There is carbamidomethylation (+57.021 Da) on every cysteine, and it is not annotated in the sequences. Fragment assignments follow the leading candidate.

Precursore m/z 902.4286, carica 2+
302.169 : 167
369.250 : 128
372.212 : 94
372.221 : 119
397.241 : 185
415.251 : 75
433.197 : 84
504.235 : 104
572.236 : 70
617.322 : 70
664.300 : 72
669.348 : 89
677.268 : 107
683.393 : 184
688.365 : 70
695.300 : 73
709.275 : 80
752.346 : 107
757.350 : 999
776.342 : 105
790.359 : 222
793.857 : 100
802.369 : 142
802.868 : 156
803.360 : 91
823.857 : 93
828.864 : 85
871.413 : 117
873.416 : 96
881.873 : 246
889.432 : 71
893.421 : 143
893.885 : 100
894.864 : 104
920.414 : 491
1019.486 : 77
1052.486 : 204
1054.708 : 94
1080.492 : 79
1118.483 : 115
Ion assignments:
433.197 y3
504.235 y4
617.322 y5
688.365 y6
1118.483 y10
695.300 y13^2
802.369 y15^2
302.169 b3
415.251 b4
793.857 y15-NH3^2
397.241 b4-H2O
669.348 b7-NH3
893.421 prec-H2O^2
802.868 y15^2 13C
Plausible peptides:
#1 SLTIN[+0.9840]GVADEDALAEER | probable, 95%
Modifications: deamidation on N5; Intensity explained: 27%; Precursor neutral mass: 1802.843 Da; Order not fixed by the main ion series: S1-L2, N5-V7, A8-D11, E15-R17

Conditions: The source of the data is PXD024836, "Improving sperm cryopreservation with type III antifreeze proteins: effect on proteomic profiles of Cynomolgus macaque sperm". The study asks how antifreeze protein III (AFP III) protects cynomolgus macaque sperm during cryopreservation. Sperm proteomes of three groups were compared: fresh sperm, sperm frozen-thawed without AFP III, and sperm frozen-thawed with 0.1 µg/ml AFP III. Peptides were generated by digestion with trypsin. The experiment used timsTOF Pro as its mass spectrometer.